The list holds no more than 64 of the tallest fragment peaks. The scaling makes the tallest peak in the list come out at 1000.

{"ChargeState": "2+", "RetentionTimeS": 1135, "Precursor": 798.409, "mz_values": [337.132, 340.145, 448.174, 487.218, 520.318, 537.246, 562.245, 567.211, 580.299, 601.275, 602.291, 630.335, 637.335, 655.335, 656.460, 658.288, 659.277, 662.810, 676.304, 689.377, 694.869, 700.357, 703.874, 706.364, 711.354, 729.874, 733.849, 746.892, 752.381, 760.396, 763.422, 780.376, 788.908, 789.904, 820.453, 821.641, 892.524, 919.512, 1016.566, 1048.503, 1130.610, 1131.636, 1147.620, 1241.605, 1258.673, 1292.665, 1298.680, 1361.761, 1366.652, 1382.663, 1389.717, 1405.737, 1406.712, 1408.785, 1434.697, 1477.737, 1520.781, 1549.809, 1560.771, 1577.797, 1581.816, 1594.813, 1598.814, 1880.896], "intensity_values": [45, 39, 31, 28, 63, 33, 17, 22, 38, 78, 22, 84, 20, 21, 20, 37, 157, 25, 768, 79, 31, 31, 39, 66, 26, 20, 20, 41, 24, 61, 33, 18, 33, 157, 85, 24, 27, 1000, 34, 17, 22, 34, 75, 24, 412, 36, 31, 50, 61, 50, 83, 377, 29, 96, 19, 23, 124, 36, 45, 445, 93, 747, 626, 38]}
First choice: VIGIHWGGVPNEFNG
ID confidence: 99%
Lower-ranked matches: nothing close
Mods: none
Molecular formula: C74H106N20O20
Matched intensity: 29%
Taxon: Staphylococcus aureus
Neutral mass: 1594.803 Da
Stretches of unproven order: V1-H5, W6-G7
Ions assigned: 448.174 [y4-H2O+], 520.318 [b5+], 630.335 [b12++], 659.277 [y6-H2O+], 694.869 [b13-H2O++], 703.874 [b13++], 752.381 [b14-NH3++], 763.422 [b7+], 789.904 [p-NH3++], 820.453 [b8+], 919.512 [b9+], 1016.566 [b10+], 1130.610 [b11+], 1389.717 [b13-NH3+], 1406.712 [b13+], 1520.781 [b14+]

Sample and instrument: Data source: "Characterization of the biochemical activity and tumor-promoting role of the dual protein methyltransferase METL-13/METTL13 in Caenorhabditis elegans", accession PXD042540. Sampled organism(s): Caenorhabditis elegans. The study tests whether the C. elegans METTL13 ortholog METL-13 methylates elongation factor EEF-1A at the N-terminal G2 and at K55, as the human enzyme does. EEF-1A was enriched from wild-type and metl-13(tm6870) mutant worm extracts, and its methylation was measured by LC-MS/MS. The proteins were cleaved with Glu-C.